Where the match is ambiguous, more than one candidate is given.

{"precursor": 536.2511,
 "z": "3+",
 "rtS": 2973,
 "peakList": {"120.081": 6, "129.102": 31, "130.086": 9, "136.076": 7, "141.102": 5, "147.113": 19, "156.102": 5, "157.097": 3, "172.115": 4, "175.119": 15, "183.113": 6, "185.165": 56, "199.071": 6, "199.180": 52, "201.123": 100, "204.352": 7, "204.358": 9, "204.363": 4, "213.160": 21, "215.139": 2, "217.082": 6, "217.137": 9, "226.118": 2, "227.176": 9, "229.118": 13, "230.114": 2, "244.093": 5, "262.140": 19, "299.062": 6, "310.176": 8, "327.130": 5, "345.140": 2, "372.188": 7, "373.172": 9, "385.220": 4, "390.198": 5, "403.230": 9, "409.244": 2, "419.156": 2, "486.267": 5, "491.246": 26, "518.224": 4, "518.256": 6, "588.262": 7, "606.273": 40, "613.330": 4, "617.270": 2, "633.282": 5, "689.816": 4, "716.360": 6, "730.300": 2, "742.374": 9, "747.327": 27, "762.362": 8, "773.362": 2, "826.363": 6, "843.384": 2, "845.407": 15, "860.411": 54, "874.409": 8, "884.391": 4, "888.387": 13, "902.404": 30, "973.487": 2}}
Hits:
- DLIRDECGVDTQDK [0.99]
Modified residues: none
Molecular formula: C64H107N19O27S
Theoretical neutral mass: 1605.7305 Da
Cleavages seen: 10 of 13
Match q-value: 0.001
Precursor neutral mass: 1605.731 Da
Order not shown by the fragments: D1-L2, I3-D5
Peak identities:
y1	147.11
y2	262.14
y3	390.20
y4	491.25
y5	606.27
y7	762.36
y12^2	689.82
b2	229.12
b5	613.33
b6	742.37
b8	902.40
y1-H2O	129.10
y1-NH3	130.09
y3-H2O	372.19
y3-NH3	373.17
y5-H2O	588.26
b8-H2O	884.39
a2	201.12
a8	874.41
int. GV	157.10
int. DT-H2O	199.07
int. LI-CO	199.18
int. DT	217.08
int. LI	227.18
int. TQ	230.11
int. QD	244.09
int. DTQ-H2O	327.13
int. DTQ	345.14
int. IRD	385.22

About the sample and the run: Proteins were cut into peptides with trypsin. What were the spectra measured on? Q Exactive.